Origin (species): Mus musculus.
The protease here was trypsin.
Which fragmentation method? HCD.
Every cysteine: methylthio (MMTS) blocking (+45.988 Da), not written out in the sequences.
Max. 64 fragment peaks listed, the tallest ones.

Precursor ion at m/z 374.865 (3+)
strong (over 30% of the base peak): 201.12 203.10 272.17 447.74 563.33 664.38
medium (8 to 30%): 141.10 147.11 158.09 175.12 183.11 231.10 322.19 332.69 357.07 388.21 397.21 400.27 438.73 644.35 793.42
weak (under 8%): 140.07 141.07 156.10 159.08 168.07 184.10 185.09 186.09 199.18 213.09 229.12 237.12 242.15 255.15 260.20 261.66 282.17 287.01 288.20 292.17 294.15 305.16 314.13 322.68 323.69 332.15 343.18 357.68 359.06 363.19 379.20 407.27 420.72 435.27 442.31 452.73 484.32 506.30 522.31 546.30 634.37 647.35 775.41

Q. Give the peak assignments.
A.
ion	m/z
a2+	201.12
y5+	664.38
y4+	563.33
y2+	272.17
y7++	447.74
internal-TE-CO	203.10
y5++	332.69
internal-TE	231.10
y3+	400.27
y6-H2O++	388.21
y1+	175.12
y7-H2O++	438.73
y6++	397.21
y6+	793.42
y1-NH3+	158.09
b2+	229.12
y5-H2O++	323.69
internal-TET	332.15
y2-NH3+	255.15
internal-TET-H2O	314.13
y4++	282.17
internal-TE-H2O	213.09
y6-H2O+	775.41
internal-YK	292.17
y4-NH3+	546.30
y5-NH3+	647.35

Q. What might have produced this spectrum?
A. DLTETYKPR
How sure: 0.99

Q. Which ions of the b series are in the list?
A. b2.

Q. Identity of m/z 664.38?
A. mz=664.38; ion=y5+; description=the last 5 residues (TYKPR), charge 1+